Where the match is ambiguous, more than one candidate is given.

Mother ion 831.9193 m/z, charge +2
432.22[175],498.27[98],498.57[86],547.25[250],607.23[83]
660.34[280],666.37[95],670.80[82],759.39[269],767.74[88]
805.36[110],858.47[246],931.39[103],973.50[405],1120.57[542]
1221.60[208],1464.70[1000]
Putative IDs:
  VVGGETFDVVLDNNGK (confident)
Modified residues: none
Elemental formula: C72H115N19O26
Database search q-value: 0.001
Measured neutral mass: 1661.824 Da
Order not fixed by the main ion series: G3-E5, N13-K16
Peak labels: y4 432.22; y5 547.25; y6 660.34; y7 759.39; b8 805.36; y8 858.47; y9 973.50; y10 1120.57; y11 1221.60; y14 1464.70

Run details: The sample material stems from Arabidopsis thaliana. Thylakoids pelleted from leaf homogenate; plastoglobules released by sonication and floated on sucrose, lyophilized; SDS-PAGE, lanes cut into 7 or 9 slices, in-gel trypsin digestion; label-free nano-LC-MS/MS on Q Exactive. The sample: strain: Col-0; time: 2.5 weeks growth; medium: soil, 16 hour photoperiod. The digesting enzyme was trypsin. The instrument was Q Exactive.